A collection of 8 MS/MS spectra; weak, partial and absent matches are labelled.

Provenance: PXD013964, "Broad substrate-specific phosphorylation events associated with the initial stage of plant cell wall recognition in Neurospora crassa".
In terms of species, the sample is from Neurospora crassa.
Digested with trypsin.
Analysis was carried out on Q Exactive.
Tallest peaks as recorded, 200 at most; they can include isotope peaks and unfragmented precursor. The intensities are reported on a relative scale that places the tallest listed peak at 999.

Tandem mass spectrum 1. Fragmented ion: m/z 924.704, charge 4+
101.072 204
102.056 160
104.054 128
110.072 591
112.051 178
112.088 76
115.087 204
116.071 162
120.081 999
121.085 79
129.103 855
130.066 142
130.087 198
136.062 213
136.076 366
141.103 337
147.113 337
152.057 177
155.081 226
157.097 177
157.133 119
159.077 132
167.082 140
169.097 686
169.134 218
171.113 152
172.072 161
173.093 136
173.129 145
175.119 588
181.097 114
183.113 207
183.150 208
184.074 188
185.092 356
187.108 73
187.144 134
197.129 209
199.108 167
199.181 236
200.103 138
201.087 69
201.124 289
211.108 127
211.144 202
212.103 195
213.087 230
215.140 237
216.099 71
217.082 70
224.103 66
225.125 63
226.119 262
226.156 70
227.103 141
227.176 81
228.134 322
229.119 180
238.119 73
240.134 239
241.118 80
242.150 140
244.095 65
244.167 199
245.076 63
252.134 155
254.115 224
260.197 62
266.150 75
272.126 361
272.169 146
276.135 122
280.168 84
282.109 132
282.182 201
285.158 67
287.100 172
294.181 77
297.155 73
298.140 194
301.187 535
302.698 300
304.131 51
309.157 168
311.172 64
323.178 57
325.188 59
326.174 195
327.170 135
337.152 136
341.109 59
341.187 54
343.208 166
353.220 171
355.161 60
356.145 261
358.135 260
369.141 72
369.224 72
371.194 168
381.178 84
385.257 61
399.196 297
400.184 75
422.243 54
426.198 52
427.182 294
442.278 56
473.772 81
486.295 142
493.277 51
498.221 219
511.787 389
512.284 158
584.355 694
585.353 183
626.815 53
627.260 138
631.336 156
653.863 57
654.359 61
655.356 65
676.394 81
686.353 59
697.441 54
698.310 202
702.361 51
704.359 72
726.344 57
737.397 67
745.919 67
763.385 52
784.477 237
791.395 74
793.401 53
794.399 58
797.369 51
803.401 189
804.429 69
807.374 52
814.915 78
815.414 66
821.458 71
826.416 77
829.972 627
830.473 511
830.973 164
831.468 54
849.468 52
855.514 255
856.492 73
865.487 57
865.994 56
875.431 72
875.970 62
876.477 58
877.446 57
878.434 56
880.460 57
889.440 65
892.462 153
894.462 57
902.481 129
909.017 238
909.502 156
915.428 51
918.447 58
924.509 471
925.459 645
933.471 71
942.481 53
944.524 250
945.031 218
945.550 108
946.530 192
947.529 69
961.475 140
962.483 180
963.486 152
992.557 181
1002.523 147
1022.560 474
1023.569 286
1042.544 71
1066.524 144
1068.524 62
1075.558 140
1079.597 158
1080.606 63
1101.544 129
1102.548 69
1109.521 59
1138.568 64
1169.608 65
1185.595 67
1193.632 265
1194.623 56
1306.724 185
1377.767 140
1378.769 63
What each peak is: y1 +K 147.113, y2 +P 244.167, y5 +PSR 584.355, y6 +L 697.441, y7 +S 784.477, y8 +A 855.514, y9 +H 992.557, y10 +S 1079.597, y11 +N 1193.632, y12 +L 1306.724, y12^2+ 653.863, y13 +A 1377.767, y14^2+ +L 745.919, y16^2+ +PA 829.972, y17^2+ +A 865.487, y18^2+ +S 909.017, y19^2+ +A 944.524, b2 +IN 228.134, b3 +G 285.158, b4 +D 400.184, y1-18 129.103, y1-17 130.087, y2-18 226.156, y16-17^2+ 821.458, y17-18^2+ 856.492, b2-17 211.108, b8-98 793.401, int. APA 240.134, int. GDA 244.095, int. PAL 282.182, int. NGD 287.100, int. PAE 298.140, int. APAL 353.220, int. NGDA 358.135, imm Q 101.072, imm E 102.056, imm H 110.072, imm R-17 112.088, y5 isotope 585.353, y12^2+ isotope 654.359, y16^2+ isotope 830.473, y16^2+ 2nd isotope 830.973, y16^2+ 3rd isotope 831.468, y17^2+ isotope 865.994, y19^2+ isotope 945.031, y10 isotope 1080.606, y13 isotope 1378.769
ID: INGDAPS[+79.9663]RPQT[+79.9663]PAETLASAPALALNSHASLPSRPK (prob. 0.60); INGDAPSRPQT[+79.9663]PAET[+79.9663]LASAPALALNSHASLPSRPK (prob. 0.15); INGDAPS[+79.9663]RPQTPAET[+79.9663]LASAPALALNSHASLPSRPK (prob. 0.10)
Same sequence; the site is what is uncertain.
Taxon: Neurospora crassa | Observed mass: 3694.787 Da

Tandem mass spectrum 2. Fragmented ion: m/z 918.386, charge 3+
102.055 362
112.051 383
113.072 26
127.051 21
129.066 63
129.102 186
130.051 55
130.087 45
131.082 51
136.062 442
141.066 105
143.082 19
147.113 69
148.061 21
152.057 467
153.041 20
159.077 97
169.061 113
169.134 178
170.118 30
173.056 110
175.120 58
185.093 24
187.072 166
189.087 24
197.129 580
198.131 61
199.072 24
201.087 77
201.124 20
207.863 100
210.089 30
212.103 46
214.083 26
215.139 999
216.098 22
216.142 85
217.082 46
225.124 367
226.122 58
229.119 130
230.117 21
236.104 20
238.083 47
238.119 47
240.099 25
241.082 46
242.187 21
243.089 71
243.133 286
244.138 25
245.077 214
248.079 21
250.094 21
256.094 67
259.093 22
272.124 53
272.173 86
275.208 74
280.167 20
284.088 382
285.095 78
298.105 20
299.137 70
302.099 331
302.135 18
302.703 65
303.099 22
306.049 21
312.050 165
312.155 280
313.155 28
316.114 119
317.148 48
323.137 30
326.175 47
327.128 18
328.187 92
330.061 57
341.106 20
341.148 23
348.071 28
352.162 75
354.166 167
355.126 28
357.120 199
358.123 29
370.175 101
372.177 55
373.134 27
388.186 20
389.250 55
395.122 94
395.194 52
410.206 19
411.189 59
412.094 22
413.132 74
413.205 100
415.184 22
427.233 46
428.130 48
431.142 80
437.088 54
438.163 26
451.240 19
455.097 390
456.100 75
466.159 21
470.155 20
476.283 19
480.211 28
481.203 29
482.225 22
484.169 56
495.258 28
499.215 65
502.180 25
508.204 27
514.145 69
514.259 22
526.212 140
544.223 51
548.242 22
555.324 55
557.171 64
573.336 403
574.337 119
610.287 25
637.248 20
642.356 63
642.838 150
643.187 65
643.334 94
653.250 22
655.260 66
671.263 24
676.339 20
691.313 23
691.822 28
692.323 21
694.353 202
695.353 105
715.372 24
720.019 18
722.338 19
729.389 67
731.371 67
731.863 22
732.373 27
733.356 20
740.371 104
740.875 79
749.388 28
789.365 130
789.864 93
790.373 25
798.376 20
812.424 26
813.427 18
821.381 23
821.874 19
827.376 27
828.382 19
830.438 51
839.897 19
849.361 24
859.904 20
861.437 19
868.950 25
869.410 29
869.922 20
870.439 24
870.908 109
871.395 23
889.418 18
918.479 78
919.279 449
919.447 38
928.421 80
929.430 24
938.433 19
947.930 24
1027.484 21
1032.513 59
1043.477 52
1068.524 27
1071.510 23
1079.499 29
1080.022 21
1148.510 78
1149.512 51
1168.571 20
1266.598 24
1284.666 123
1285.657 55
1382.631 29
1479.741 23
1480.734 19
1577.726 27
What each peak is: y1 +K 147.113, y2 +K 275.208, y3 +N 389.250, y4 +S 476.283, y5 +P 573.336, y8 +TSS[+79.9663] 928.421, y9 +V 1027.484, b2 +EL 243.133, b3 +E 372.177, b5 +GD 544.223, y1-18 129.102, y1-17 130.087, y5-18 555.324, y6-98 642.356, y7-98 729.389, y8-98 830.438, y15-98^2+ 798.376, b2-18 225.124, b3-18 354.166, b4-18 411.189, b5-18 526.212, b6-18 655.260, a1 102.055, a2 215.139, int. GTG 216.098, int. EGD-18 284.088, int. DEA-18 298.105, int. PSN 299.137, int. EGD 302.099, int. PVD 312.155, int. DEA 316.114, int. GTGT 317.148, int. GDEA 373.134, int. TPVD 413.205, int. LEGD 415.184, int. PSNK 427.233, int. EGDE 431.142, a2 isotope 216.142, b2 isotope 244.138, int. EGD isotope 303.099, int. PVD isotope 313.155, y5 isotope 574.337, y8 isotope 929.430
ID: ELEGDEAGTGTPVDTSS[+79.9663]VTSS[+79.9663]PSNKK (prob. 0.40); ELEGDEAGTGTPVDTS[+79.9663]SVTSS[+79.9663]PSNKK (prob. 0.20); ELEGDEAGTGTPVDT[+79.9663]SSVTSS[+79.9663]PSNKK (prob. 0.15); none of these (prob. 0.25)
Same sequence; the site is what is uncertain.
Observed mass: 2752.136 Da

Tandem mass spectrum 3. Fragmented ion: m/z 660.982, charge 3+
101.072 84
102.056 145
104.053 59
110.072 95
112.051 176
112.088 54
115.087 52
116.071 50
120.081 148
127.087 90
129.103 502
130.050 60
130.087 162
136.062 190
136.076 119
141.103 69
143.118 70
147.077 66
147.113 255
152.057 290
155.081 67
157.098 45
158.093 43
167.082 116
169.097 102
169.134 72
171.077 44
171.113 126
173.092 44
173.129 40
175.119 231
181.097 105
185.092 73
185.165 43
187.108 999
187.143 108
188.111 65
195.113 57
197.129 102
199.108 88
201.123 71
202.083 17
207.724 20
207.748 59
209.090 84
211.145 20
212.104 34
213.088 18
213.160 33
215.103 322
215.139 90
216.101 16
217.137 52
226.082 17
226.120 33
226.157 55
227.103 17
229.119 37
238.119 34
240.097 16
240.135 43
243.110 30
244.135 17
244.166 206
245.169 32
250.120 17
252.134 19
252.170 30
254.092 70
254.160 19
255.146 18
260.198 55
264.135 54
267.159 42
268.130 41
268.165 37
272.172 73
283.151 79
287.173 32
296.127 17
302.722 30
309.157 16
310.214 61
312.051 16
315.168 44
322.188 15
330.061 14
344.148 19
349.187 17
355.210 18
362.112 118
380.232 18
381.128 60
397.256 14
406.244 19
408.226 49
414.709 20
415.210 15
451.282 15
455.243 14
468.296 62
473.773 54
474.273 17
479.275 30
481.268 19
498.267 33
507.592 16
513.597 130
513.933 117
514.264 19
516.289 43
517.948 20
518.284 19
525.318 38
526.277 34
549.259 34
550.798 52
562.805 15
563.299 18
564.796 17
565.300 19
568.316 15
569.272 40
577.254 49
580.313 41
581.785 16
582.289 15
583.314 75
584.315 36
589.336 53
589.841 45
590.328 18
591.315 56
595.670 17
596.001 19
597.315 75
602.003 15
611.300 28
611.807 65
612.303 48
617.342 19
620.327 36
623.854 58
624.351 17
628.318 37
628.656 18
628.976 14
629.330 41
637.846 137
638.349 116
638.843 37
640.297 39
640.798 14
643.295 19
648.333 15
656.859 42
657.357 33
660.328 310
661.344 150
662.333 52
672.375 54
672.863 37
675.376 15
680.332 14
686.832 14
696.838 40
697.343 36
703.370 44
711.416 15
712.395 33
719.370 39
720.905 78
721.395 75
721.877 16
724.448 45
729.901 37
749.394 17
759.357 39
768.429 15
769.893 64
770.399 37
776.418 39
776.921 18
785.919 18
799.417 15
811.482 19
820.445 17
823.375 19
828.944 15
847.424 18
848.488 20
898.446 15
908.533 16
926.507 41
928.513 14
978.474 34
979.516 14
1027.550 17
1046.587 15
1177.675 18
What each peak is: y1 +K 147.113, y6 724.448, y7 +S 811.482, y7^2+ 406.244, y8 +D 926.507, y9 +T 1027.550, y10^2+ +P 562.805, b3 +GRS[+79.9663] 381.128, b5 +PV 577.254, y1-18 129.103, y1-17 130.087, y8-17^2+ 455.243, y11-98^2+ 597.315, b3-98 283.151, b5-98 479.275, b7-98 759.357, a5 549.259, prec-98^3+ 628.318, imm R-17 112.088, prec-98^3+ isotope 628.656
ID: GRS[+79.9663]PVIS[+79.9663]PTDSPRPLNK (prob. 0.85); none of these (prob. 0.15)
Taxon: Neurospora crassa | Observed mass: 1979.924 Da | Order not fixed by the main ion series: G1-S3, P4-V5, I6-S7, P12-N16

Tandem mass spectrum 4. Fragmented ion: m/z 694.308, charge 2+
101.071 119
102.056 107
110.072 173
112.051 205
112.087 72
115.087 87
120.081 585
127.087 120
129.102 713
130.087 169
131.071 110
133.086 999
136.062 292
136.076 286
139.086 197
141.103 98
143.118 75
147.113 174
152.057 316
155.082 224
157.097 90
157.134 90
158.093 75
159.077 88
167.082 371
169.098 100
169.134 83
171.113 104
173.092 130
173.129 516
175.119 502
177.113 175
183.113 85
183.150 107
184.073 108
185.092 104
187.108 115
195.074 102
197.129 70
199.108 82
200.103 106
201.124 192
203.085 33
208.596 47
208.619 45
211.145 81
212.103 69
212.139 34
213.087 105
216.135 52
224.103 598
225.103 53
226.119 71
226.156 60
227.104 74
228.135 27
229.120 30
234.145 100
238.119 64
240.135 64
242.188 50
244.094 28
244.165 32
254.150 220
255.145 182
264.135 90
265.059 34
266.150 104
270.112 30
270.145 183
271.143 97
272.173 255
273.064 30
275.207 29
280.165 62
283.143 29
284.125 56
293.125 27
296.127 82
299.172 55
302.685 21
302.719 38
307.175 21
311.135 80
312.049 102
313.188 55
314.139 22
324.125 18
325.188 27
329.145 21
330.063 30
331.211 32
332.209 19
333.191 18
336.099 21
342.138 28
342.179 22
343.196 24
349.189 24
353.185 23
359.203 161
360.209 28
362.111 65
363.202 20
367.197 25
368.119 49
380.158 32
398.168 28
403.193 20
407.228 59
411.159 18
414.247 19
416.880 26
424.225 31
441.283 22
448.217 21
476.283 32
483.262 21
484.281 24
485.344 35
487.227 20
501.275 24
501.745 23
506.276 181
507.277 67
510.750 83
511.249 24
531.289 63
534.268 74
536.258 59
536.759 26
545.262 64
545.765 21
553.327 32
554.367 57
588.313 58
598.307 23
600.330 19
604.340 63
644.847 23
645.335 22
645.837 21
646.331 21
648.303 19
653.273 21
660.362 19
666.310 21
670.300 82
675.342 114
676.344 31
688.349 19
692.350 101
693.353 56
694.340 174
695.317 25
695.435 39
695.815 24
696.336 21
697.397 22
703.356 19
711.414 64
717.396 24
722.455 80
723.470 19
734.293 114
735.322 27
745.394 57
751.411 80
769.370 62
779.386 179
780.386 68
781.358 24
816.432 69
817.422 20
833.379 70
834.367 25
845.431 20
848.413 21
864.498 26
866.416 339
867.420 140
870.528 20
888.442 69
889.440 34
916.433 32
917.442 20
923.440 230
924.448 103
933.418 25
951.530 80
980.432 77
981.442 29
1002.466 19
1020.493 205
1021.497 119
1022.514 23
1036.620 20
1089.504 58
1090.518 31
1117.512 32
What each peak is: y1 +R 175.119, y2 +P 272.173, y3 +S 359.203, y4 +F 506.276, y5 +W 692.350, y6 +S 779.386, y7 +S 866.416, y8 +G 923.440, y9 +P 1020.493, y9^2+ 510.750, b2 +SI 201.124, b3 +S[+79.9663] 368.119, y1-17 158.093, y2-17 255.145, y3-17 342.179, y7-18 848.413, y9-18^2+ 501.745, y10-98 1089.504, y10-98^2+ 545.262, b2-18 183.113, b3-98 270.145, b4-98 367.197, b5-98 424.225, a2 173.129, int. PGSS 329.145, imm R-17 112.087, imm F 120.081, y3 isotope 360.209, y4 isotope 507.277, y9^2+ isotope 511.249, y10-98^2+ isotope 545.765, y5 isotope 693.353, y6 isotope 780.386, y7 isotope 867.420, y8 isotope 924.448, y9 isotope 1021.497
ID: SIS[+79.9663]PGSSWFSPR (prob. 0.99)
Taxon: Neurospora crassa | Observed mass: 1386.601 Da | Order not fixed by the main ion series: S1-I2

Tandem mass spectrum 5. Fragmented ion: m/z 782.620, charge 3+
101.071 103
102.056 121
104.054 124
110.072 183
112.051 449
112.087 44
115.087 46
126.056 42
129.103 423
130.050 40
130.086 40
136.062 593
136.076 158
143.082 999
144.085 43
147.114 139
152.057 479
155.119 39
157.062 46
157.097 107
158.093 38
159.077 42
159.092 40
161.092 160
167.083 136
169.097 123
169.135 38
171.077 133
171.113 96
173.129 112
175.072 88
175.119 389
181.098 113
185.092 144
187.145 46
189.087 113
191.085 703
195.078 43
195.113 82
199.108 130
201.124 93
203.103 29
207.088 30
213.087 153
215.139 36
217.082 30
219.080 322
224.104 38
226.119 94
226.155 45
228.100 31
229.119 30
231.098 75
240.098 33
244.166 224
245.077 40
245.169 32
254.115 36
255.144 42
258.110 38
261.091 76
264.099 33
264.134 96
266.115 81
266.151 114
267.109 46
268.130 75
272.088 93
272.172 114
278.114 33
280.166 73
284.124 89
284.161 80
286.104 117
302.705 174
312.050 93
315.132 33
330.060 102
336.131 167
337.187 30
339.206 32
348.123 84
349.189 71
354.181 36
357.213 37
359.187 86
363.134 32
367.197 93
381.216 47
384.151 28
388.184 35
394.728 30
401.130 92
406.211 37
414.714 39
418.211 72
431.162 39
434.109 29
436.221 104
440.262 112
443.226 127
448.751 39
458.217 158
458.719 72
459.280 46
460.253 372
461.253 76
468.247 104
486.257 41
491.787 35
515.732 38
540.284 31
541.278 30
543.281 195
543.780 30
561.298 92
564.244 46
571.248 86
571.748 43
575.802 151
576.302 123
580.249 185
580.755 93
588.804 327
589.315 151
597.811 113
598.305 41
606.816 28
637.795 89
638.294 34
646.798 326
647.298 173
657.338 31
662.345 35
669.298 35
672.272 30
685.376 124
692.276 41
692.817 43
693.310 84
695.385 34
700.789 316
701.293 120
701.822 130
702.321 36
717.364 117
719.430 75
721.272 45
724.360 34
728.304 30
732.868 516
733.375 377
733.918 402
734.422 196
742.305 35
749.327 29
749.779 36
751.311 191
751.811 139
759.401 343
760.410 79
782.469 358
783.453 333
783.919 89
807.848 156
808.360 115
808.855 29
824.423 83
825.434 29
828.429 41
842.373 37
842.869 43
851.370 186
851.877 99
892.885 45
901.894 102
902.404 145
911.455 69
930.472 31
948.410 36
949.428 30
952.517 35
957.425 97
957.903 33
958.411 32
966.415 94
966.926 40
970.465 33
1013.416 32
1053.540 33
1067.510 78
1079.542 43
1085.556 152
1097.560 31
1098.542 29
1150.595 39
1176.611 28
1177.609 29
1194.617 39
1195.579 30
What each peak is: y1 +R 175.119, y3 +RQ 459.280, y5 +EE 717.364, y5^2+ 359.187, b2 +SM 219.080, b3 +E 348.123, y1-17 158.093, y7-98^2+ 458.217, y8-98^2+ 515.732, y9-98^2+ 580.249, y11-98^2+ 721.272, y12-98^2+ 749.779, b4-18 431.162, a2 191.085, imm Q 101.071, imm E 102.056, imm M 104.054, imm R-17 112.087, y7-98^2+ isotope 458.719, y9-98^2+ isotope 580.755
ID: SMETSLTGS[+79.9663]DEDT[+79.9663]DEERQR (prob. 0.30); SMETS[+79.9663]LTGSDEDT[+79.9663]DEERQR (prob. 0.20); SMET[+79.9663]SLTGSDEDT[+79.9663]DEERQR (prob. 0.15); SMETSLT[+79.9663]GSDEDT[+79.9663]DEERQR (prob. 0.15); none of these (prob. 0.20)
Same sequence; the site is what is uncertain.
Observed mass: 2344.838 Da

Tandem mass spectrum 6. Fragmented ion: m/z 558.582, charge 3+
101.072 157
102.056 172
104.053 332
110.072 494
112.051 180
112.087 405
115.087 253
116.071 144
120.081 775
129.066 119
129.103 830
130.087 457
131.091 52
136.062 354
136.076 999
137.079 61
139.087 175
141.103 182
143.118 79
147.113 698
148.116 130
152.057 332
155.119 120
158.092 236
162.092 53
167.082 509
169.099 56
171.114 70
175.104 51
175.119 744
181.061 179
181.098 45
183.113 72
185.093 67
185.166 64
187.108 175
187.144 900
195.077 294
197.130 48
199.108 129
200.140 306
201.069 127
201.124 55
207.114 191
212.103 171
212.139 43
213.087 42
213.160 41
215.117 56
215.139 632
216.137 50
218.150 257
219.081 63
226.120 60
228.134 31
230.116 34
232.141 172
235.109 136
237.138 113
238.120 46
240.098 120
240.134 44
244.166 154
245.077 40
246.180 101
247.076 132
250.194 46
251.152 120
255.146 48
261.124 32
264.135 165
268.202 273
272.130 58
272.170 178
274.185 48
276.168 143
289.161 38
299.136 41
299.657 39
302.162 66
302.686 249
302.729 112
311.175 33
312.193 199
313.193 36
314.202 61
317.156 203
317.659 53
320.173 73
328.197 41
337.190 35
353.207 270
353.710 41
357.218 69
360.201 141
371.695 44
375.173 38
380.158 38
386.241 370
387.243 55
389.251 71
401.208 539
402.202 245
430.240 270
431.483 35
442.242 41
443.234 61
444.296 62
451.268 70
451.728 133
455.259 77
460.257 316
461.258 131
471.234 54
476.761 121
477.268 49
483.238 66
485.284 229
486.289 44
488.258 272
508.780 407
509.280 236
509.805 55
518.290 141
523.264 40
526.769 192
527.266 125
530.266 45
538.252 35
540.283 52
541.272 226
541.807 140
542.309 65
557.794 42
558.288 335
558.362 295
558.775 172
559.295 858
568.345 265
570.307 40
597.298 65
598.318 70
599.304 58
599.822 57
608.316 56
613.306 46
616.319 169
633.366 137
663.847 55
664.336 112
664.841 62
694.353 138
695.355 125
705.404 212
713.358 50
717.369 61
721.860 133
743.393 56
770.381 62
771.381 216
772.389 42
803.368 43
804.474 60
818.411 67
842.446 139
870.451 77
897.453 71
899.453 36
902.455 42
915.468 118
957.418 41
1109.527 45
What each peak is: y1 +R 175.119, y2 +G 232.141, y3 +Q 360.201, y4 +Q 488.258, y5 +Q 616.319, y6 +T 717.369, y7 +T 818.411, y8 +P 915.468, b2 +FS 235.109, y1-17 158.092, y2-17 215.117, y4-17 471.234, y8-18 897.453, y10-98^2+ 541.272, b3-18 380.158, a2 207.114, imm Q 101.072, imm R-17 112.087, imm F 120.081, imm Y 136.076, imm Y isotope 137.079
ID: FSYPS[+79.9663]PPTTQQQGR (prob. 0.95)
Taxon: Neurospora crassa | Observed mass: 1672.724 Da | Order not fixed by the main ion series: F1-S2, Y3-P6

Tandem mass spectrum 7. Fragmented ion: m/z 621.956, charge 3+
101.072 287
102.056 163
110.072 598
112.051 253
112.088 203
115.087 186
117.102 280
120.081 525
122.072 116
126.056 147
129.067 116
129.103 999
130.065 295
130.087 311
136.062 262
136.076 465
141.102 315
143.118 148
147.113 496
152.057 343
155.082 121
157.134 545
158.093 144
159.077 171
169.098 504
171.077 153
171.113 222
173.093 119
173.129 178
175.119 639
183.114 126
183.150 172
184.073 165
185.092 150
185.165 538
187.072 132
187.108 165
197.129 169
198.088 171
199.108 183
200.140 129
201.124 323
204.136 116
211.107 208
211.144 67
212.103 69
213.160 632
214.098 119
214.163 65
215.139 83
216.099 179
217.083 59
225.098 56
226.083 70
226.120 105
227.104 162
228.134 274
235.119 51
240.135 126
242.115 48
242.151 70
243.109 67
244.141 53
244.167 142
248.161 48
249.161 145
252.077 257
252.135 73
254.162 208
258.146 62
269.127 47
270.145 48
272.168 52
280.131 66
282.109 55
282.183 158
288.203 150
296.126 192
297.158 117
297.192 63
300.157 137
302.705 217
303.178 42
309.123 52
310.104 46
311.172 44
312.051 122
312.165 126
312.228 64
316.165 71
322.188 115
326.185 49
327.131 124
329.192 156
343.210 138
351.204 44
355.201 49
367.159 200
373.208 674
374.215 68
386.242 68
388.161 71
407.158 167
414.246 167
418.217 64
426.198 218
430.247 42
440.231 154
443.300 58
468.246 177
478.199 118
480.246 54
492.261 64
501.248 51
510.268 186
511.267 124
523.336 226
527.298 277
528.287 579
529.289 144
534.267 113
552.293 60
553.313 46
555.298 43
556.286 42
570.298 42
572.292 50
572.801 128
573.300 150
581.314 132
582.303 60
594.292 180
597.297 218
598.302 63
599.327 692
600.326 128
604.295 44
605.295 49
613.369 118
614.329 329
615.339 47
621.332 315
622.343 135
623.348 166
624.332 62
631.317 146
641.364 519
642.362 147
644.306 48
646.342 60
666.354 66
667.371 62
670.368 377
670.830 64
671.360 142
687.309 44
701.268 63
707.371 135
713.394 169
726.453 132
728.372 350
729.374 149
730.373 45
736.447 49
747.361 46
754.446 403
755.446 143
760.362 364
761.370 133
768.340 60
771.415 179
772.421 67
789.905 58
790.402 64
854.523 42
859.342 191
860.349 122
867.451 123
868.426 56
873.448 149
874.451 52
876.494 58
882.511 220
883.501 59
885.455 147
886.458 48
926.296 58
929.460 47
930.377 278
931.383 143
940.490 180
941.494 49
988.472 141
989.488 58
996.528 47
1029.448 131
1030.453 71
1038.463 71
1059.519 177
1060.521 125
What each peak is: y1 +K 147.113, y3 +PE 373.208, y3^2+ 187.108, y4 +H 510.268, y5 +S 597.297, y6 +Y 760.362, y7 +L 873.448, y8 +D 988.472, y9 +A 1059.519, b2 +VQ 228.134, y1-18 129.103, y1-17 130.087, y2-18 258.146, y3-18 355.201, y4-18 492.261, b2-17 211.107, b3-98 297.158, b4-98 426.198, b6-98 594.292, b7-98 707.371, a2 200.140, int. PAL 282.183, int. LAD 300.157, int. YSH 388.161, int. PALAD 468.246, int. LYSH 501.248, imm Q 101.072, imm E 102.056, imm H 110.072, imm Y 136.076, y3 isotope 374.215, y4 isotope 511.267, y5 isotope 598.302, y6 isotope 761.370, y7 isotope 874.451, y9 isotope 1060.521
ID: VQS[+79.9663]EPALADLYSHPEK (prob. 0.99)
Taxon: Neurospora crassa | Observed mass: 1862.846 Da | Order not fixed by the main ion series: V1-Q2, S3-L7, P14-E15

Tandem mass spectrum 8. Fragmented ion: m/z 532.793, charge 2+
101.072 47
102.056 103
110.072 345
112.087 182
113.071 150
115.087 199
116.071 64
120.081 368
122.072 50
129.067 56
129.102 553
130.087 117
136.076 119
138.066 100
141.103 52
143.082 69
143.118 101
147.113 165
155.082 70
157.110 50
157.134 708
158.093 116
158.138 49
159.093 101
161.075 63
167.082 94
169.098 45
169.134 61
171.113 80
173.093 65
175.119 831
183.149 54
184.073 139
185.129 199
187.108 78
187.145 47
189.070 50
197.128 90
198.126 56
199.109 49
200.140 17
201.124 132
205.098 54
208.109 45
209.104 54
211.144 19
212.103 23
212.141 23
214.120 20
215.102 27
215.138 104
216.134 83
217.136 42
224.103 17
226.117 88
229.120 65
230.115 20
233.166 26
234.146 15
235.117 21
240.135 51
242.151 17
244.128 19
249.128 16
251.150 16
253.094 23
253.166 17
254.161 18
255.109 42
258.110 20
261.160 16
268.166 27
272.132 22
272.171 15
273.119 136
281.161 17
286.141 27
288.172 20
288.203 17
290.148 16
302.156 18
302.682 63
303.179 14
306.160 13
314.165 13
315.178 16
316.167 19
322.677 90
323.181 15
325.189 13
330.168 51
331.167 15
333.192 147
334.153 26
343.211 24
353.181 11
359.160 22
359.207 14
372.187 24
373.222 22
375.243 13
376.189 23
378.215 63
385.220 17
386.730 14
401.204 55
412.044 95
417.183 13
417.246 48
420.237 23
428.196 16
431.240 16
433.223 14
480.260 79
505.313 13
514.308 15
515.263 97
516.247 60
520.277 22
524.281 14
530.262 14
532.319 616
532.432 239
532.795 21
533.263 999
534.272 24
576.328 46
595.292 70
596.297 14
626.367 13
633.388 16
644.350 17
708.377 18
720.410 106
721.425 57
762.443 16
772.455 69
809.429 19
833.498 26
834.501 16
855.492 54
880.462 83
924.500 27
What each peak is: y1 +K 147.113, y2 +W 333.192, y3 +F 480.260, y4 +D 595.292, y5 +I 708.377, y6 +T 809.429, y7 +A 880.462, b2 +AI 185.129, y1-18 129.102, y1-17 130.087, y2-17 316.167, a2 157.134, prec-17^2+ 524.281, prec^2+ 532.795, int. TID 330.168, int. IDF 376.189, int. ATID 401.204, imm F 120.081, imm W 159.093, a2 isotope 158.138, y4 isotope 596.297
ID: AIATIDFWK (prob. 0.99)
Taxon: Neurospora crassa | Observed mass: 1063.571 Da | Order not fixed by the main ion series: A1-I2